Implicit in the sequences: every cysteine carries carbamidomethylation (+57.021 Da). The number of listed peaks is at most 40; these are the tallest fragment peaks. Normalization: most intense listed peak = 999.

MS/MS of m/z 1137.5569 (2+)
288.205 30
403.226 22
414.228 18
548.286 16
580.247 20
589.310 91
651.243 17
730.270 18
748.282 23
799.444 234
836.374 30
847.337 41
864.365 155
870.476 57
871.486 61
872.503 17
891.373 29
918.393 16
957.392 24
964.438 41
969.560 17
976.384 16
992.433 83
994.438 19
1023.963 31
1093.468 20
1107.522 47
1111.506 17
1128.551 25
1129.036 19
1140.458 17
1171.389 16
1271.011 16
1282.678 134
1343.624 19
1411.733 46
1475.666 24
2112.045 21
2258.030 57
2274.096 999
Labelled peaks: y2 (288.21) | y3 (403.23) | y4 (589.31) | y6 (799.44) | y7 (870.48) | y8 (969.56) | y11 (1282.68) | b8 (864.37) | b9 (992.43) | b14 (1475.67) | b7-NH3 (748.28) | b8-NH3 (847.34) | a8 (836.37) | a9 (964.44) | parent-H2O 2+ (1128.55) | parent-NH3 2+ (1129.04) | parent (2274.10) | y7 iso1 (871.49)
Assignment: AVDDSYNVQPDTVAPIWN(+0.98)LR
Conf.: 0.90
Other contenders: none
Modified residues: deamidation on N18
Elemental formula: C101H152N26O34
Theoretical neutral mass: 2273.0964 Da
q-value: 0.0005
Protein match: Sulfite oxidase, mitochondrial (Suox, Q8R086)
Species: Mus musculus
Residues whose order the peaks leave open: A1-V8, P10-T12, P15-I16, L19-R20

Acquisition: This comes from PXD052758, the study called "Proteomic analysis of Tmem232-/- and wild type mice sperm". The sample analysed here came from Mus musculus. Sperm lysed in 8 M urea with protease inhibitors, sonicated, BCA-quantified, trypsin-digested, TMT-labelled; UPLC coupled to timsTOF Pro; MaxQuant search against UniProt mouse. Sample conditions: material: sperm from caudal epididymis; time: 8 weeks old; multiplexed genotypes: Tmem232 knockout and wild type. enzyme=trypsin. These spectra were measured on timsTOF Pro. The peak lists were processed by MaxQuant, which moves fragments of known charge to their 1+ m/z.